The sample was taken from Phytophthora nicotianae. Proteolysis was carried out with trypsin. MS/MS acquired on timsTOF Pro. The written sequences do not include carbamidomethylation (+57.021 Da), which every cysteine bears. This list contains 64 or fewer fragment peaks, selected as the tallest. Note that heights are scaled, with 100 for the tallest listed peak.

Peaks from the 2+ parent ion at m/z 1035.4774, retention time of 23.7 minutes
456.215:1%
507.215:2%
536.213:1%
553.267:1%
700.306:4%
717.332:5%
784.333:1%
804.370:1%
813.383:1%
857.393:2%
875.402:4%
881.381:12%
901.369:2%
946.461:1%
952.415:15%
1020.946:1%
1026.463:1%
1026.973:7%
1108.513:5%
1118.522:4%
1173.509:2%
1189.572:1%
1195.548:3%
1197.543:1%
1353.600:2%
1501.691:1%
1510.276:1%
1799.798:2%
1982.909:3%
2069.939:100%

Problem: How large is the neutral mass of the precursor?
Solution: Using (m/z − 1.00728) × 2, the mass is 2068.940 Da.

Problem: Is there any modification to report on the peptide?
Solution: Nope.

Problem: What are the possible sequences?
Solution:
1. AAGANANFSASGVAPNYTYSH (prob. 0.99)

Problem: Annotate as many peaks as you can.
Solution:
  456.215 b6
  507.215 y4
  700.306 b8-NH3
  717.332 b8
  784.333 y6
  804.370 b9
  857.393 b10-H2O
  875.402 b10
  881.381 y7
  952.415 y8
  1026.463 precursor-H2O(2+)
  1026.973 precursor-NH3(2+)
  1108.513 y10
  1118.522 b13
  1189.572 b14
  1195.548 y11
  1353.600 y13
  1799.798 y17
  2069.939 precursor

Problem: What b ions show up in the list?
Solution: b6, b8, b9, b10, b13 and b14.

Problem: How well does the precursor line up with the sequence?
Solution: Calculation gives m/z 1035.4692, hence an error of +7.9 ppm.